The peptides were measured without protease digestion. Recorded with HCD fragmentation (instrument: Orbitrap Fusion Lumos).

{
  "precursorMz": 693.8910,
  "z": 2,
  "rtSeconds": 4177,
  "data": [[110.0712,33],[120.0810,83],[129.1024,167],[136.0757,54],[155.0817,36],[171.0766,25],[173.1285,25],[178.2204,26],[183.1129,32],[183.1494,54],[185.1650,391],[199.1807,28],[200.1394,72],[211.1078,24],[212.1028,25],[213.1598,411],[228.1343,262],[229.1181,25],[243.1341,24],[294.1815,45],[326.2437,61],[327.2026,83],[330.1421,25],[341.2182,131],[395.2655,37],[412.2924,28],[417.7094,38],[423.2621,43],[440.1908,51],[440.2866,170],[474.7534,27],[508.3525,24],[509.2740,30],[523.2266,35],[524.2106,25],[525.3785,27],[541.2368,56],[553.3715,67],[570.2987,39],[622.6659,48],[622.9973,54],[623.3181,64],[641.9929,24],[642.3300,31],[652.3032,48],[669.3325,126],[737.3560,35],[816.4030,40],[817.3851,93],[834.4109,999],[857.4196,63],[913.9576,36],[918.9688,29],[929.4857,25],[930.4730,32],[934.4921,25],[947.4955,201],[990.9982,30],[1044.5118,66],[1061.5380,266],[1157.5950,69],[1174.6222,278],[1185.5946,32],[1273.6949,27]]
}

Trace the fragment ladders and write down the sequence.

For precursor m/z 693.8910 and charge 2+: neutral mass 1385.767 Da.

y series, read from the C-terminus, starting from water plus a proton (19.018):
y2 294.1815: +275.1637 = a gap that fits F + K (order open)
y4 509.2740: +215.0925 = a gap that fits N + T, or Q + S (order open)
y5 623.3181: +114.0441 = N
y6 737.3560: +114.0379 = N
y7 834.4109: +97.0549 = P
y8 947.4955: +113.0846 = L/I
y9 1061.5380: +114.0425 = N
y10 1174.6222: +113.0842 = L/I
y11 1273.6949: +99.0727 = V
Between the last y ion and the whole peptide (MH+): 113.08 = L/I

The b-ion series, read from the N-terminus, with a start of 1.007 (one proton):
b2 213.1598: +212.1525 = a gap that fits L/I + V (order open)
b3 326.2437: +113.0839 = L/I
b4 440.2866: +114.0429 = N
b5 553.3715: +113.0849 = L/I

What the steps support is LVLNLPNN[215.0925 Da][275.1637 Da]; they leave the rest open. Any L could be I.

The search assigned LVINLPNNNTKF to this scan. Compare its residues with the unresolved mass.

Gap 215.0925 -> NT (215.091)
Gap 275.1637 -> KF (275.163)
Calculated mass 1385.767 Da; observed 1385.767 Da.

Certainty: confident
Assigned peaks: y7 834.4109, b2 213.1598, a2 185.1650, y10 1174.6222, y9 1061.5380, internal IN 228.1343, y8 947.4955, b4 440.2866, internal INL 341.2182, internal PNNNTK 669.3325, y7-NH3 817.3851, immonium F 120.0810, internal VIN 327.2026, internal IN-CO 200.1394, y10-NH3 1157.5950, b5 553.3715, y9-NH3 1044.5118, y5 623.3181, b3 326.2437, internal PNNNT 541.2368, internal PNNN 440.1908, y2 294.1815, b4-NH3 423.2621, y7-H2O 816.4030, y7++ 417.7094, y6 737.3560, y8-NH3 930.4730, y4 509.2740, a4 412.2924, y11 1273.6949, a5 525.3785, internal NNT 330.1421, internal PN 212.1028, y8-H2O 929.4857